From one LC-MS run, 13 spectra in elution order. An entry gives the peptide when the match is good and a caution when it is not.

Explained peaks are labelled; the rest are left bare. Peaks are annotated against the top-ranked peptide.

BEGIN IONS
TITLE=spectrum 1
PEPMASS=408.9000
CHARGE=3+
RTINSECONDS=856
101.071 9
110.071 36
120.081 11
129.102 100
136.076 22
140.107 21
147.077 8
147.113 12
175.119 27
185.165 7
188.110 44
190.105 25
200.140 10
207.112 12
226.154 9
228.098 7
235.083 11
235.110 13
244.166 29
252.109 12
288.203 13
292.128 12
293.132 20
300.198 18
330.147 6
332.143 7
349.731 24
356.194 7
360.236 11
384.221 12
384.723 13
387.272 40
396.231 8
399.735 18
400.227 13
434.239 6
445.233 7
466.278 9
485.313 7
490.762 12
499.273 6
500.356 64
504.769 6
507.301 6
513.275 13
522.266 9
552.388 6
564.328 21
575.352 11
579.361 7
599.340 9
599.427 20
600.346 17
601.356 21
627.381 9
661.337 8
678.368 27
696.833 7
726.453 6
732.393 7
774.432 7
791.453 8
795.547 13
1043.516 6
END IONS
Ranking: no confident match
Part of the spectrum fits: SSKKPVVLVIR, charge 3, m/z 409.27; its peaks: 175.119: y1, 288.203: y2, 387.272: y3, 500.356: y4, 599.427: y5, 627.381: b6, 726.453: b7, 795.547: y7

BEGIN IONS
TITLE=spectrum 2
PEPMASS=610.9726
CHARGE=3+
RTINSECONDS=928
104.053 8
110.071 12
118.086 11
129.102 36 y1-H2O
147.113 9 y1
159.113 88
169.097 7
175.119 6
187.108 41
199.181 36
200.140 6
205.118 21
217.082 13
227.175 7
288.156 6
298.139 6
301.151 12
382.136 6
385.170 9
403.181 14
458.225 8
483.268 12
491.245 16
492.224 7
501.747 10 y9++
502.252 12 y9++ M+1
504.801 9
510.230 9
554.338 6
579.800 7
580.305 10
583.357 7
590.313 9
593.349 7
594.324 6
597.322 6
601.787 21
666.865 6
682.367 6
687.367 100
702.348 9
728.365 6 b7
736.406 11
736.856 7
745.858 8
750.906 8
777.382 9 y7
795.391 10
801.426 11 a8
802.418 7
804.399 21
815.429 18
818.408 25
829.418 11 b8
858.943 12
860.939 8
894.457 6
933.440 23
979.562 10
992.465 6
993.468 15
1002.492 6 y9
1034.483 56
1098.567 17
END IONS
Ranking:
* RITENGGTPQCEEAVVK	45%

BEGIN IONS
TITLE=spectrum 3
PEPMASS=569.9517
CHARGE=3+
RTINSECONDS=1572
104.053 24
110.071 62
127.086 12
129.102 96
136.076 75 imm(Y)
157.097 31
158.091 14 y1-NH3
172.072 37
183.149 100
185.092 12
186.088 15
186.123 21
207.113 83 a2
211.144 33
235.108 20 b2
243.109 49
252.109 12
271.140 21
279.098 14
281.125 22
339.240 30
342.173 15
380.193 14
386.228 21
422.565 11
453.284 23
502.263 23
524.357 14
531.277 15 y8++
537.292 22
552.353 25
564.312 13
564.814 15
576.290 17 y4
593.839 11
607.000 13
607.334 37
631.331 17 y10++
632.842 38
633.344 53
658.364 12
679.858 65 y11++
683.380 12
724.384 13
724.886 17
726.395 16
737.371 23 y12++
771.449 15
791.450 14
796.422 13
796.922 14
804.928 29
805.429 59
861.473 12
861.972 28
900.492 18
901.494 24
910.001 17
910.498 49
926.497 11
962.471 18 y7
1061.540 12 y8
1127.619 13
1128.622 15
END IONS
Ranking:
* AYDPSLVEEKWQSR	90%
From protein: Valine--tRNA ligase (valS, B2UMS7)
Probable second peptide in the scan: VGNAMPLKNVPLGTSVHNIEIRPGSGGK, charge 5, m/z 569.31; its peaks: 157.097: b2, 271.140: b3, 502.263: y6, 658.364: y7, 771.449: y8, 900.492: y9, 1127.619: y11

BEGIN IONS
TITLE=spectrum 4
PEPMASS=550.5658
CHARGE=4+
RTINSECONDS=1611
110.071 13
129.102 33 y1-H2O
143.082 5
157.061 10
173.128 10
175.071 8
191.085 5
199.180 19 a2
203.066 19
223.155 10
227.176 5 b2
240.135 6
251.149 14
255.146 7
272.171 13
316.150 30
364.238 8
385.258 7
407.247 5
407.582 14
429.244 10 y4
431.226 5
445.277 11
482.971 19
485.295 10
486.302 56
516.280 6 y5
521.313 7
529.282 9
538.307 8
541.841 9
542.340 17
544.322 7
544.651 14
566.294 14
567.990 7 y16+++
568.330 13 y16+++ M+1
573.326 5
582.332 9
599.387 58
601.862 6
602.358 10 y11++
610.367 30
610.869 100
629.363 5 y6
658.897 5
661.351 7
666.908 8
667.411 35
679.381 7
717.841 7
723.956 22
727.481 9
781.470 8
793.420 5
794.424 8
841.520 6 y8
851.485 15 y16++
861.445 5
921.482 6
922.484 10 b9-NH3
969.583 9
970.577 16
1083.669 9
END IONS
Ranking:
* LLDGVPEKSGAYKLVISPQGK	90%
From protein: Hyalurononglucosaminidase (Amuc_0052, B2ULA9)
Probable second peptide in the scan: SDLIHINQKLTIPR, charge 3, m/z 549.99; its peaks: 203.066: b2, 272.171: y2, 316.150: b3, 385.258: y3, 486.302: y4, 566.294: b5, 599.387: y5, 679.381: b6, 727.481: y6, 793.420: b7, 921.482: b8, 969.583: y8

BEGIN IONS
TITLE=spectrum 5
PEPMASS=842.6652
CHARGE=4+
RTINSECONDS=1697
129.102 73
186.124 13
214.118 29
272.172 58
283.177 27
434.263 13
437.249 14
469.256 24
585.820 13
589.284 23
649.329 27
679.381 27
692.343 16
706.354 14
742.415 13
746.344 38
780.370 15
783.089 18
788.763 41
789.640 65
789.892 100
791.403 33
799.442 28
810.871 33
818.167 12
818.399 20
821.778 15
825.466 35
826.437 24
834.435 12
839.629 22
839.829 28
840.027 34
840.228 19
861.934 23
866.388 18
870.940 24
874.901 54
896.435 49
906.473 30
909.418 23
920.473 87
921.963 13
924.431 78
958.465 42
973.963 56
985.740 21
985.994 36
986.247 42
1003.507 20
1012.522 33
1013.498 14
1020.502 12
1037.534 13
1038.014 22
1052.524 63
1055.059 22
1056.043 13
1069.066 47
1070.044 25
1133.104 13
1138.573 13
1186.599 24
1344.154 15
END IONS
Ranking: no reliable match

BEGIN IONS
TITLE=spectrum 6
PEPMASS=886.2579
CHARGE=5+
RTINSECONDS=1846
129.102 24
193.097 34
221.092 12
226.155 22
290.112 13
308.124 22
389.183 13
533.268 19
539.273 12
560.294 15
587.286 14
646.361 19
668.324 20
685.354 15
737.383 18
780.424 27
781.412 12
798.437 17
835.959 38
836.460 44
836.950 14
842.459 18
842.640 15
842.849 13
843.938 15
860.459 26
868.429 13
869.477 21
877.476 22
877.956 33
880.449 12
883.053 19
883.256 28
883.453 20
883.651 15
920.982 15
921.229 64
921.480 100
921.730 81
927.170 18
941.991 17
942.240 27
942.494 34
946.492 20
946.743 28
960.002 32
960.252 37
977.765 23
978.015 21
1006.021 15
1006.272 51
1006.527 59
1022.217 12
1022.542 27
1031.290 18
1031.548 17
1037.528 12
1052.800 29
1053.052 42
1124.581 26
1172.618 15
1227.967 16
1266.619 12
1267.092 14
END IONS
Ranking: none found

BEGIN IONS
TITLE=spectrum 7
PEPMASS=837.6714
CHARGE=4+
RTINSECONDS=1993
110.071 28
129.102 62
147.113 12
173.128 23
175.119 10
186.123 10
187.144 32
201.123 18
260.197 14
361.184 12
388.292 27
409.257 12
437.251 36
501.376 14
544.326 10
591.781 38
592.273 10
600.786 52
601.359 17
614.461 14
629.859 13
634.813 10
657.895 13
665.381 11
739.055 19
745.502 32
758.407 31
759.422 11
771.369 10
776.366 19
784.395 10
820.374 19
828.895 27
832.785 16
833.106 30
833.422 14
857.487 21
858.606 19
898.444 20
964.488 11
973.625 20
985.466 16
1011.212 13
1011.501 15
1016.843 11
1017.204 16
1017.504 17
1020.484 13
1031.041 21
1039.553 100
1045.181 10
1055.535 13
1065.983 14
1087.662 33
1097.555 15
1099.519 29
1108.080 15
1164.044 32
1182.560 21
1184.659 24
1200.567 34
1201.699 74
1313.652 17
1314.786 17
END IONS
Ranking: no reliable match

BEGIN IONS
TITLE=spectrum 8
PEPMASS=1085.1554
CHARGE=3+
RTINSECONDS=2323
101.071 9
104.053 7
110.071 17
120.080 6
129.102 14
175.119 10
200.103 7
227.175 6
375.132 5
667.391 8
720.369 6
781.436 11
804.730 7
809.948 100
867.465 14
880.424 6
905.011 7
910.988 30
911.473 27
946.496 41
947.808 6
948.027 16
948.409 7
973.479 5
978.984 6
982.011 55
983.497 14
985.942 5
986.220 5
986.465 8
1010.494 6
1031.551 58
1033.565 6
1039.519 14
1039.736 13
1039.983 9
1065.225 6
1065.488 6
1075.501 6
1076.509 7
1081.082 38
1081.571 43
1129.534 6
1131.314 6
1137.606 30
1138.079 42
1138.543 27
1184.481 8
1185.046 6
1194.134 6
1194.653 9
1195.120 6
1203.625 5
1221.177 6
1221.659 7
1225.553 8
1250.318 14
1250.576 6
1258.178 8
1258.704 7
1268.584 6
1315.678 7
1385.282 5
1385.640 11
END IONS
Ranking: none found

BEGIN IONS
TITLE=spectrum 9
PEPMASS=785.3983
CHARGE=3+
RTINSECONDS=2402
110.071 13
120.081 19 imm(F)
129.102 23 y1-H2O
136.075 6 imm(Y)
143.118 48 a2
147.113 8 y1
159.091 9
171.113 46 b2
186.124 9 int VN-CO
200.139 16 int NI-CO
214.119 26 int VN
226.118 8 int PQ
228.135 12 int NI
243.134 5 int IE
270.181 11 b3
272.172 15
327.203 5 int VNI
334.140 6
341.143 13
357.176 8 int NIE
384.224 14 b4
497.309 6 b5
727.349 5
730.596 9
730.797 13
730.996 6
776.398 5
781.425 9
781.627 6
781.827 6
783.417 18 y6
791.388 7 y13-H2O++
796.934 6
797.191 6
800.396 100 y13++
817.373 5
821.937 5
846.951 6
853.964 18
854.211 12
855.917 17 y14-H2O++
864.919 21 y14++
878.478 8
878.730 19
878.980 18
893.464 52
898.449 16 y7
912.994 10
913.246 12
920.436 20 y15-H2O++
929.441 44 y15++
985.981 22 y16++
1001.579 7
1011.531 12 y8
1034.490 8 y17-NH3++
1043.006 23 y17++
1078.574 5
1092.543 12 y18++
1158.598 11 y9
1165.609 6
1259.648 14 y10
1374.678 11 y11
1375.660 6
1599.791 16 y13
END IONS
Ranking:
* AVVNIEEPQDTFLDMSRYVK	99%
From protein: Beta-galactosidase (Amuc_0771, B2UQ71)

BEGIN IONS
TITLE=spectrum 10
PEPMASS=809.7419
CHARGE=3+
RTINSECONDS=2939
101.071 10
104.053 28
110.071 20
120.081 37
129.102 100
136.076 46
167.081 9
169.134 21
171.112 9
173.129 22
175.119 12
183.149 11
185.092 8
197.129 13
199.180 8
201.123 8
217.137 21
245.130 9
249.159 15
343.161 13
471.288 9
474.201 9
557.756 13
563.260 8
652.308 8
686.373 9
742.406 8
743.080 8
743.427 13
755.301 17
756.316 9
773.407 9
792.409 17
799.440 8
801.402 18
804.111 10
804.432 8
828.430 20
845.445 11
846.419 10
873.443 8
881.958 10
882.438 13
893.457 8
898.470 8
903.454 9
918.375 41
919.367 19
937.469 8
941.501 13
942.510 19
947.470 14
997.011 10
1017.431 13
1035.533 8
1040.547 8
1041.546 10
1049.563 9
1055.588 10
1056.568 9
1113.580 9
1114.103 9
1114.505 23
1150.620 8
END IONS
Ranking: not identified

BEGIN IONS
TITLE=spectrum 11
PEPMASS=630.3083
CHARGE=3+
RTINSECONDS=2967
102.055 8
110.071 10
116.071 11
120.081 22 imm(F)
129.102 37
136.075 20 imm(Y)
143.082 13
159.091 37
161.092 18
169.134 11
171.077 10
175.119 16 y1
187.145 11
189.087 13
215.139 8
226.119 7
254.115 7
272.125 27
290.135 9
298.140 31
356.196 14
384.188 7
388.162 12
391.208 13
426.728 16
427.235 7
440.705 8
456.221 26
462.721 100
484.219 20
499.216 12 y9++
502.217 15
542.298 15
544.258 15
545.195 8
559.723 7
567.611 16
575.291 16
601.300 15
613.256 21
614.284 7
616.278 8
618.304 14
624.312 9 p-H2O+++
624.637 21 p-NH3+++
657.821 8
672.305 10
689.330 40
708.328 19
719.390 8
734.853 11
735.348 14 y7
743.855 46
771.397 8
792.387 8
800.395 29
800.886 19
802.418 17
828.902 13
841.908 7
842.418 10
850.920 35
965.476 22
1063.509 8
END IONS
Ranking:
* QVYIALGFMMSCAADLR	25%
* ETDRETGASSLVVMEHK	20%
More than one peptide fits the precursor and some of the fragments.

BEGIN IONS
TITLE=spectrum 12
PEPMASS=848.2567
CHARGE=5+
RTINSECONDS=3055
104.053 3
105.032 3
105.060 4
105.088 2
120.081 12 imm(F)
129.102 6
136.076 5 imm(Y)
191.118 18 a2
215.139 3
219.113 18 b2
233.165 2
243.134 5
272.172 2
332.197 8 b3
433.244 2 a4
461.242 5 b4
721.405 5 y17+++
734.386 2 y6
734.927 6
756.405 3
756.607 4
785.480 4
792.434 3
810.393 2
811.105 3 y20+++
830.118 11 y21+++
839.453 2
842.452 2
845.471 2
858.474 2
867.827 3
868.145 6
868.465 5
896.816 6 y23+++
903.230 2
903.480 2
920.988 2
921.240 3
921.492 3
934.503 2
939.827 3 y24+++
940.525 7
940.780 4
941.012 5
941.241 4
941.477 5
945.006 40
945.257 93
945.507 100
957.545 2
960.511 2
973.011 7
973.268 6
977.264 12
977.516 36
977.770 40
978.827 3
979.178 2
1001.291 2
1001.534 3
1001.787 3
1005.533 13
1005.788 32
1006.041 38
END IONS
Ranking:
* AFIEPAFRLFLDESLGGPDHVRLLWRLPQEPEYLGR	90%
From protein: Transcriptional regulator, TetR family (Amuc_0377, B2UNA4)

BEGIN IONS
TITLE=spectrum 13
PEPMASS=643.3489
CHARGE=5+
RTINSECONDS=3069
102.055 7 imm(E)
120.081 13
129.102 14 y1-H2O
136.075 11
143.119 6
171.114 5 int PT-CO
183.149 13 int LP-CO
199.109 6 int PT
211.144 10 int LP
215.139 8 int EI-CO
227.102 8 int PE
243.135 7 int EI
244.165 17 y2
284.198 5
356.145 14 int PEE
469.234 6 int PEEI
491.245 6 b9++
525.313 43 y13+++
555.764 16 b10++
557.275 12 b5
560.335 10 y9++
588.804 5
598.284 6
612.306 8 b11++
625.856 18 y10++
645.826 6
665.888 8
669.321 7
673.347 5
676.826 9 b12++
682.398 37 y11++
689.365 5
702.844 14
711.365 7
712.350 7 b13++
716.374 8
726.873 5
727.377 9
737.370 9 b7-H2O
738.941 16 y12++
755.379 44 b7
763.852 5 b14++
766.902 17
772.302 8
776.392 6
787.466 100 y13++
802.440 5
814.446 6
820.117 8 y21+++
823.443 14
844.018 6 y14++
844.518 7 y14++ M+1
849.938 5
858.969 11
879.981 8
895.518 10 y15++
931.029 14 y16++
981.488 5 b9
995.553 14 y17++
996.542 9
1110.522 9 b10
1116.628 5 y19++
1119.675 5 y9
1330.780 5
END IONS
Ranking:
* TNNRAPTPEEIEACLPIIMHEIRVIQPK	99%
From protein: Type-4 uracil-DNA glycosylase (Amuc_1116, B2UR57)

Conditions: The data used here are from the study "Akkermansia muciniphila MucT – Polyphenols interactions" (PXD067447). The sample material stems from Akkermansia muciniphila ATCC BAA-835. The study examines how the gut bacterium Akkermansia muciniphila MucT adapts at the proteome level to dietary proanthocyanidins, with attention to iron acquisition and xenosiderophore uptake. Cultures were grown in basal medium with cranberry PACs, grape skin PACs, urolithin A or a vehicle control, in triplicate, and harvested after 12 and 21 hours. Sample details: strain: MucT (ATCC BAA-835); material: cells; medium: basal medium; treatment: vehicle control; time: 21 h. The proteins had been digested by trypsin. The mass spectrometer used was Orbitrap Exploris 480, with HCD as the fragmentation method.